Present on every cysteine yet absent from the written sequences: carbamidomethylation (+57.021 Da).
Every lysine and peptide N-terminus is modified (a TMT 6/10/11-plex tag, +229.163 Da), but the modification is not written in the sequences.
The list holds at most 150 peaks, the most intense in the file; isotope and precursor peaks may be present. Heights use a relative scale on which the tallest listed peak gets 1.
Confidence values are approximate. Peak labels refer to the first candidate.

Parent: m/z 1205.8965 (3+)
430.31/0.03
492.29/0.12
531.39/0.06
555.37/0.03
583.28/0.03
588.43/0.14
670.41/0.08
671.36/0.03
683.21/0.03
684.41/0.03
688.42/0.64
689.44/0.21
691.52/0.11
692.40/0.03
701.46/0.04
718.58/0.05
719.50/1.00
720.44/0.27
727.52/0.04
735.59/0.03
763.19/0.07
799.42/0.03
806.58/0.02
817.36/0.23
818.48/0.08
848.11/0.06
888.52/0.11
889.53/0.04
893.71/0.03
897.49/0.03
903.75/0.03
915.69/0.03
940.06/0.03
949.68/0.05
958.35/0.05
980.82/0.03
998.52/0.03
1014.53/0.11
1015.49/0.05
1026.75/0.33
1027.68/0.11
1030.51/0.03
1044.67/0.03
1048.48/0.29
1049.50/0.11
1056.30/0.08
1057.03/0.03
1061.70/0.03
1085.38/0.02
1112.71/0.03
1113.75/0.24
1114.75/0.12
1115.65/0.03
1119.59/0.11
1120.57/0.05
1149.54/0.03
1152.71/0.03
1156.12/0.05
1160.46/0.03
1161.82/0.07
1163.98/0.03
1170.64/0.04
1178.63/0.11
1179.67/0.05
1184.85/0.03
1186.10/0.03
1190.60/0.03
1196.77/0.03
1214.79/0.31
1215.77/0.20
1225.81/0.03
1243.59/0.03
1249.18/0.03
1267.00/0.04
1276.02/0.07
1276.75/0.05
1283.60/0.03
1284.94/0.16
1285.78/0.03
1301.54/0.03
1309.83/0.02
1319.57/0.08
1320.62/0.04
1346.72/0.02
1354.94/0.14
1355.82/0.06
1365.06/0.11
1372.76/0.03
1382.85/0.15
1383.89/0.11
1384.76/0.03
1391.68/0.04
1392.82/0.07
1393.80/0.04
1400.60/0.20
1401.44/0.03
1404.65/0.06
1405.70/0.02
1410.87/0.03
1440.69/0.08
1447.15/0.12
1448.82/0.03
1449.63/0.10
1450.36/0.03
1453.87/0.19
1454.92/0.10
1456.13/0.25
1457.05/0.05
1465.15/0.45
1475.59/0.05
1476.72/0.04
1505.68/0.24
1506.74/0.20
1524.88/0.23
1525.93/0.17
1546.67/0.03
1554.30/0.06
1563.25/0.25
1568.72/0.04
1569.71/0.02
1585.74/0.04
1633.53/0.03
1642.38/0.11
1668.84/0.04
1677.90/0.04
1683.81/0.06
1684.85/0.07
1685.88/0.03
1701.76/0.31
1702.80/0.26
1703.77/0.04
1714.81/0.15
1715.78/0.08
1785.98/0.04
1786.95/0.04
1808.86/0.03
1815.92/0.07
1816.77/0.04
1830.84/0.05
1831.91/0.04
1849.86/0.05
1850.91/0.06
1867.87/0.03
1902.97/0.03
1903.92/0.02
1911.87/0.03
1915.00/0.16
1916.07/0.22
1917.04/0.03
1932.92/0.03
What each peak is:
- 492.29: y5
- 688.42: y7 +PV
- 817.36: y8 +E
- 888.52: y9 +A
- 1048.48: y10 +C
- 1119.59: y11 +A
- 1190.60: y12 +A
- 1319.57: y13 +E
- 1505.68: y15 +GE
- 1701.76: y17 +PV
- 1830.84: y18 +E
- 430.31: b2 +SL
- 531.39: b3 +T
- 588.43: b4 +G
- 719.50: b5 +M
- 1026.75: b8 +PPL
- 1113.75: b9 +S
- 1214.79: b10 +T
- 1382.85: b12 +PA
- 1453.87: b13 +A
- 1524.88: b14 +A
- 1684.85: b15 +C
- 1785.98: b16 +T
- 1915.00: b17 +E
- 1056.30: b19^2 +PV
- 1284.94: b24^2
- 1365.06: b25^2 +C
- 1465.15: b27^2 +AE
- 670.41: y7-18
- 799.42: y8-18
- 1030.51: y10-18
- 701.46: b5-18
- 1196.77: b10-18
- 691.52: a5
- 671.36: y7-18 13C
- 689.44: y7 13C
- 720.44: b5 13C
- 818.48: y8 13C
- 889.53: y9 13C
- 1027.68: b8 13C
- 1049.50: y10 13C
- 1114.75: b9 13C
- 1120.57: y11 13C
- 1215.77: b10 13C
- 1320.62: y13 13C
- 1383.89: b12 13C
- 1454.92: b13 13C
- 1506.74: y15 13C
- 1525.93: b14 13C
- 1685.88: b15 13C
- 1702.80: y17 13C
- 1786.95: b16 13C
- 1831.91: y18 13C
- 1916.07: b17 13C
Putative peptide: SLTGMPPLSTPAAACTEPVGEEAACAEPVGTAED
ID confidence: 0.99
Competing matches: -
Mods: only the fixed ones
Mass error: +1.3 ppm
Matched intensity: 64%
Backbone bonds with an ion: 22 of 33
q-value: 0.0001
From protein: Protein CLEC16A (CLEC16A, Q2KHT3)
Residues: 1020-1053
Organism: Homo sapiens
Residues the ladder does not order: S1-L2, P6-L8, P11-A12, P18-V19, G20-E21, P28-V29, G30-D34

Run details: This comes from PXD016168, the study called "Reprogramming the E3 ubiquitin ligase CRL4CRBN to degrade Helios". The sample was prepared from Homo sapiens. The protein sample was treated with trypsin for digestion. Fragmentation was carried out by CID, with Orbitrap Fusion Lumos as the instrument. Fragment m/z values are accurate only to about 0.5.